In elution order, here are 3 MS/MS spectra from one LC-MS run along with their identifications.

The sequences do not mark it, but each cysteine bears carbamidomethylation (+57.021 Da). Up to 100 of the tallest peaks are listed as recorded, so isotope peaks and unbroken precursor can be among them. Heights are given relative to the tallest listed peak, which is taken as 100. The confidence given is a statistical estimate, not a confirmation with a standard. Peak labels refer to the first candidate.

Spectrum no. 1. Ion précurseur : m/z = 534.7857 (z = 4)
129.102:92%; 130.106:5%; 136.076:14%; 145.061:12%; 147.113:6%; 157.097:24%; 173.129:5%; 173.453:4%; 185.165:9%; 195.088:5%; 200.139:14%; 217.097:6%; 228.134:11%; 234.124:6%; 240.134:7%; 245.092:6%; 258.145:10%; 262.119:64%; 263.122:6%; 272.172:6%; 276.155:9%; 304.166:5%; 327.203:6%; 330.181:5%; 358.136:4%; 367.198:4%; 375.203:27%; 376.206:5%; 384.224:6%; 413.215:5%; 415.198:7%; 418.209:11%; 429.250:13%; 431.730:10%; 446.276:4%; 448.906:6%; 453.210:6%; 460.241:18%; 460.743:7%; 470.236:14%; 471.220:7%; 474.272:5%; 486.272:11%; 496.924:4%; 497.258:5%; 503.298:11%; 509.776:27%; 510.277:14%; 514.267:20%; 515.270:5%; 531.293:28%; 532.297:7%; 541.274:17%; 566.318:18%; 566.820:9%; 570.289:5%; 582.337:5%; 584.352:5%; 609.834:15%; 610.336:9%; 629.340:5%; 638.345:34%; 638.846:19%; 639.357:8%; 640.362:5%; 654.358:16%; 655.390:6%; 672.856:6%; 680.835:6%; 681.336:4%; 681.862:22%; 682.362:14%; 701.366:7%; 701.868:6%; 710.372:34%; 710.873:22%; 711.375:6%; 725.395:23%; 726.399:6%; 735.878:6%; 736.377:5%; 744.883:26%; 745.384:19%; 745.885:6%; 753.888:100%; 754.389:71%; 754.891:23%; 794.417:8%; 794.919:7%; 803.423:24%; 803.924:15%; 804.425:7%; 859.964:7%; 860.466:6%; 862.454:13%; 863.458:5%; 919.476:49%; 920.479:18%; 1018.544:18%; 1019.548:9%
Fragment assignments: 129.102 = a2; 130.106 = a2 iso1; 145.061 = int SG; 147.113 = y1; 157.097 = b2; 195.088 = int GH; 200.139 = int NL-CO; 228.134 = int NL; 234.124 = int FN-CO; 258.145 = y2-H2O; 262.119 = int FN; 263.122 = int FN iso1; 276.155 = y2; 304.166 = b3; 327.203 = int NLV; 375.203 = int FNL; 376.206 = int FNL iso1; 413.215 = y3; 418.209 = b4; 431.730 = y8++; 453.210 = y4-NH3; 460.241 = y9++; 460.743 = y9++ iso1; 470.236 = y4; 474.272 = int VFNL; 503.298 = a5; 509.776 = y10++; 510.277 = y10++ iso1; 514.267 = b5-NH3; 515.270 = b5-NH3 iso1; 531.293 = b5; 532.297 = b5 iso1; 541.274 = y5; 566.318 = y11++; 566.820 = y11++ iso1; 609.834 = y12++; 610.336 = y12++ iso1; 629.340 = y13-H2O++; 638.345 = y13++; 638.846 = y13++ iso1; 654.358 = y6; 672.856 = y14-H2O++; 681.862 = y14++; 682.362 = y14++ iso1; 701.366 = y15-H2O++; 701.868 = y15-H2O++ iso1; 710.372 = y15++; 710.873 = y15++ iso1; 711.375 = y15++ iso2; 725.395 = y7; 726.399 = y7 iso1; 744.883 = y16-H2O++; 745.384 = y16-H2O++ iso1; 745.885 = y16-H2O++ iso2; 753.888 = y16++; 754.389 = y16++ iso1; 754.891 = y16++ iso2; 794.417 = y17-H2O++; 794.919 = y17-H2O++ iso1; 803.423 = y17++; 803.924 = y17++ iso1; 804.425 = y17++ iso2; 859.964 = y18++; 860.466 = y18++ iso1; 862.454 = y8; 863.458 = y8 iso1; 919.476 = y9; 920.479 = y9 iso1; 1018.544 = y10; 1019.548 = y10 iso1
Assignment: GVFNLVSGSGSLVGHALAGHEK
Confidence in the match: 0.99
Lower-ranked matches: n/a
Calculated mass: 2135.1124 Da; Measured neutral mass: 2135.114 Da

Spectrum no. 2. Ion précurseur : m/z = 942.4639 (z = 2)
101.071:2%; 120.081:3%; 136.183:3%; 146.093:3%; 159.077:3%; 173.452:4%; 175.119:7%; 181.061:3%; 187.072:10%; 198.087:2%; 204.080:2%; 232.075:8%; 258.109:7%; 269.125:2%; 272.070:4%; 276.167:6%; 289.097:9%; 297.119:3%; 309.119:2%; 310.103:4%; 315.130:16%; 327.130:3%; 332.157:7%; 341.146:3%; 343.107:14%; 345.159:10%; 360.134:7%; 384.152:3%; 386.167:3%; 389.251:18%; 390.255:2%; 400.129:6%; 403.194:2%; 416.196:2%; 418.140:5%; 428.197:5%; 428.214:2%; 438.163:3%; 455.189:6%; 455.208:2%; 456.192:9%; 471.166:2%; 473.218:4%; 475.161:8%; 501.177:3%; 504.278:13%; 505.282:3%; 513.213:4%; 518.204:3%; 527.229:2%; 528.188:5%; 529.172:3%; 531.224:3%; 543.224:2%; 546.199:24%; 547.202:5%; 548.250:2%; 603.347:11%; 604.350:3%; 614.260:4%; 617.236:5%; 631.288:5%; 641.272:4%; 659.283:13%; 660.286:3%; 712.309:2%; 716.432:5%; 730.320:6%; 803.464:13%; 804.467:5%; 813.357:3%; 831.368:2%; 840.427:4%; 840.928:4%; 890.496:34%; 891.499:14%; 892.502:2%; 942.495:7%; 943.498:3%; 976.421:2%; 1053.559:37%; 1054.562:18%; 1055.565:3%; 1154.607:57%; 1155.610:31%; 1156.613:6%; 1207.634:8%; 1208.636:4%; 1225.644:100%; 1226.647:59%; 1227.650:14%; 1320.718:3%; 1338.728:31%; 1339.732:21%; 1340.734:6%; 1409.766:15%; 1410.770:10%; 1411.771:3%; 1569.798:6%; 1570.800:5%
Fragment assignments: 101.071 = imm(Q); 159.077 = a2; 175.119 = y1; 187.072 = b2; 204.080 = int CA-CO; 232.075 = int CA; 258.109 = int EQ; 276.167 = y2; 289.097 = int QC; 297.119 = b3-H2O; 315.130 = b3; 345.159 = int CAI; 360.134 = int QCA; 389.251 = y3; 390.255 = y3 iso1; 400.129 = int EQC-H2O; 416.196 = int CAIA; 418.140 = int EQC; 473.218 = int QCAI; 475.161 = b4; 504.278 = y4; 505.282 = y4 iso1; 518.204 = a5; 528.188 = b5-H2O; 529.172 = b5-NH3; 546.199 = b5; 547.202 = b5 iso1; 603.347 = y5; 604.350 = y5 iso1; 631.288 = a6; 641.272 = b6-H2O; 659.283 = b6; 660.286 = b6 iso1; 712.309 = b7-H2O; 716.432 = y6; 730.320 = b7; 803.464 = y7; 804.467 = y7 iso1; 813.357 = b8-H2O; 831.368 = b8; 840.427 = y15-H2O++; 840.928 = y15-H2O++ iso1; 890.496 = y8; 891.499 = y8 iso1; 892.502 = y8 iso2; 976.421 = b9-H2O; 1053.559 = y9; 1054.562 = y9 iso1; 1055.565 = y9 iso2; 1154.607 = y10; 1155.610 = y10 iso1; 1156.613 = y10 iso2; 1207.634 = y11-H2O; 1208.636 = y11-H2O iso1; 1225.644 = y11; 1226.647 = y11 iso1; 1227.650 = y11 iso2; 1320.718 = y12-H2O; 1338.728 = y12; 1339.732 = y12 iso1; 1340.734 = y12 iso2; 1409.766 = y13; 1410.770 = y13 iso1; 1411.771 = y13 iso2; 1569.798 = y14; 1570.800 = y14 iso1
Assignment: GEQCAIATYSSIVDLTR
Confidence in the match: 0.99
Lower-ranked matches: n/a
Calculated mass: 1882.9095 Da; Measured neutral mass: 1882.913 Da

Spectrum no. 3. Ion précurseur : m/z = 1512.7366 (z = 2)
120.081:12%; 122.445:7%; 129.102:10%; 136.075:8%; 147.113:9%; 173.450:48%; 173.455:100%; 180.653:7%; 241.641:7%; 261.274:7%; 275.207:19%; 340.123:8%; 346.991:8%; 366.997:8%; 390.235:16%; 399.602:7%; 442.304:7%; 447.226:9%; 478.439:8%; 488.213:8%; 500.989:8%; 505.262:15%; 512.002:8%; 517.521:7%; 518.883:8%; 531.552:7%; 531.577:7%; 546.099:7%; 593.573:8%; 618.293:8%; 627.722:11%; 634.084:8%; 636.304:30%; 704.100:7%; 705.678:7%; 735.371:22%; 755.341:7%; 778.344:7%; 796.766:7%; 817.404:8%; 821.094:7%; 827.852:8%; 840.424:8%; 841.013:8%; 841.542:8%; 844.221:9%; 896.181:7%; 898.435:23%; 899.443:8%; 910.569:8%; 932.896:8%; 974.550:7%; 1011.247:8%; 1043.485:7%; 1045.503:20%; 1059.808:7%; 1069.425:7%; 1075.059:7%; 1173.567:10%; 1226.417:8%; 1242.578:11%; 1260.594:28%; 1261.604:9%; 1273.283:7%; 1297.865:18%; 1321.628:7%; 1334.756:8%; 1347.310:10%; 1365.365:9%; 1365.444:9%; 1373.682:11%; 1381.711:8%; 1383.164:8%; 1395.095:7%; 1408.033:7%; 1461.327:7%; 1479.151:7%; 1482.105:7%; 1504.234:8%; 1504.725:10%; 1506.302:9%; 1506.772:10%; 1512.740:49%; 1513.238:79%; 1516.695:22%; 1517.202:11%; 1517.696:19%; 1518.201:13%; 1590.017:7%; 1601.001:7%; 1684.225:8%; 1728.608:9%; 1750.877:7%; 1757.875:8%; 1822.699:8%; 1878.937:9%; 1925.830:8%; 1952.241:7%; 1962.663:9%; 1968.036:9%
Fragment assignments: 120.081 = imm(F); 129.102 = y1-H2O; 136.075 = imm(Y); 147.113 = y1; 275.207 = y2; 390.235 = y3; 447.226 = b4; 505.262 = y4; 618.293 = y5-H2O; 636.304 = y5; 735.371 = y6; 898.435 = y7; 899.443 = y7 iso1; 1045.503 = y8; 1173.567 = y9; 1242.578 = y10-H2O; 1260.594 = y10; 1261.604 = y10 iso1; 1373.682 = y11; 1504.234 = prec-NH3++; 1504.725 = prec-NH3++ iso1; 1512.740 = prec++; 1513.238 = prec++ iso1; 1750.877 = y14; 1878.937 = y15
Assignment: FIADNTQLDQQYTLLSQFYVMDDKK
Confidence in the match: 0.99
Lower-ranked matches: n/a
Calculated mass: 3023.4586 Da; Measured neutral mass: 3023.459 Da

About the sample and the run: Organisms in this study: Sulfurospirillum multivorans and Sulfurospirillum cavolei NBRC 109482. Experimental condition: material: cells; extract: crude extract, short SDS gel cleanup. The digestion used trypsin. Mass spectrometer Orbitrap Fusion, fragmentation HCD.